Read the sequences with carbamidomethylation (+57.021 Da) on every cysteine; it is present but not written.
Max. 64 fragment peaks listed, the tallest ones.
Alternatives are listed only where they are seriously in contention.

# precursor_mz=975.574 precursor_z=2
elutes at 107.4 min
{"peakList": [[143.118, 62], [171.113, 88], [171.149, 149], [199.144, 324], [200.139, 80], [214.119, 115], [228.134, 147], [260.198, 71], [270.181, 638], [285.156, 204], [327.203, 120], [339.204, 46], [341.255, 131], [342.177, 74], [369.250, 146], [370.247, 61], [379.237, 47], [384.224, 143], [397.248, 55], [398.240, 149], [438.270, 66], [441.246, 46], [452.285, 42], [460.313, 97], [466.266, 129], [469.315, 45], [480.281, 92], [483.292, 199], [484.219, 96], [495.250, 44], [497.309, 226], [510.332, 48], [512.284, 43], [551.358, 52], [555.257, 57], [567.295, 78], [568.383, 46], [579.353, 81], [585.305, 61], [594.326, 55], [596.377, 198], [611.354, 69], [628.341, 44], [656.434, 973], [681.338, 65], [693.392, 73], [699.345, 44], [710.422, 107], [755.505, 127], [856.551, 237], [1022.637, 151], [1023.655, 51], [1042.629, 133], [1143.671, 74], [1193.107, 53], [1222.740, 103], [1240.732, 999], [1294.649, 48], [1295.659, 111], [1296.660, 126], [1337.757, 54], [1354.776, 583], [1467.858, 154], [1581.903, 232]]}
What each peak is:
260.198	y2 +IK
460.313	y4 +SI
656.434	y6 +PV
755.505	y7 +V
856.551	y8 +T
1042.629	y9 +W
1143.671	y10 +T
1240.732	y11 +P
1354.776	y12 +N
1467.858	y13 +I
1581.903	y14 +N
199.144	b2 +VV
270.181	b3 +A
369.250	b4 +V
483.292	b5 +N
596.377	b6 +I
710.422	b7 +N
1337.757	y12-NH3
466.266	b5-NH3
579.353	b6-NH3
693.392	b7-NH3
171.149	a2
341.255	a4
568.383	a6
143.118	int. VA-CO
171.113	int. VA
200.139	int. NI-CO
214.119	int. VN
228.134	int. NI
285.156	int. AVN
327.203	int. VNI
342.177	int. NIN
384.224	int. VAVN
397.248	int. TVPV
398.240	int. AVNI
441.246	int. VNIN
510.332	int. PVSII
585.305	int. PTWTV
Plausible peptides:
* VVAVNINPTWTVPVSIIK 0.99
Modified residues: none | Molecular formula: C92H152N22O24 | Intensity explained: 79% | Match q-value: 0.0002 | Measured neutral mass: 1949.133 Da | Stretches of unproven order: P13-V14, S15-I16, I17-K18

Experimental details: The analysed material came from Methylocystis hydrogenophila. Peptides were produced with trypsin as the protease. MS used: Q Exactive.